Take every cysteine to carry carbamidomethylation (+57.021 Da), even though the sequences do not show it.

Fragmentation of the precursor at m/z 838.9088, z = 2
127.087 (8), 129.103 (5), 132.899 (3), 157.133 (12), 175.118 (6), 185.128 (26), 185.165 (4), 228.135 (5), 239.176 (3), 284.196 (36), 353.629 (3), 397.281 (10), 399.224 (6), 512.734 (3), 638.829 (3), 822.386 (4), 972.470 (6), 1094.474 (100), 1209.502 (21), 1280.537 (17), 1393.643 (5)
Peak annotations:
175.118,y_1+
1094.474,y_9+
1209.502,y_10+
1280.537,y_11+
185.128,b_2+
284.196,b_3+
397.281,b_4+
157.133,a_2+
399.224,internal VLAD
Leading candidate: AIVLADPSEENAYER (0.90)
Elemental formula: C72H113N19O27 | Calculated mass: 1675.8053 Da | Precursor mass error: -1.4 ppm | Explained intensity: 82% | Bond coverage: 6 of 14 | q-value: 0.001 | Protein match: Anthranilate synthase component 1 (trpE, P20580) | Observed mass: 1675.803 Da | Specificity: one end was not made by the enzyme

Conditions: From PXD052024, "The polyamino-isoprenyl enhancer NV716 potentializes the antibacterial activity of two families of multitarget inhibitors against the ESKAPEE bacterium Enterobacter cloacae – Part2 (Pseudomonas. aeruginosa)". The sample under study is from Pseudomonas aeruginosa BWHPSA046. Sample details: strain: PAO1; material: total cell lysate; extract: streptavidin enrichment of desthiobiotin-clicked proteins. Proteins were proteolysed with trypsin. Instrument of acquisition: Q Exactive Plus. Processing: isotope clusters collapsed and converted to charge 1; other peaks left as measured.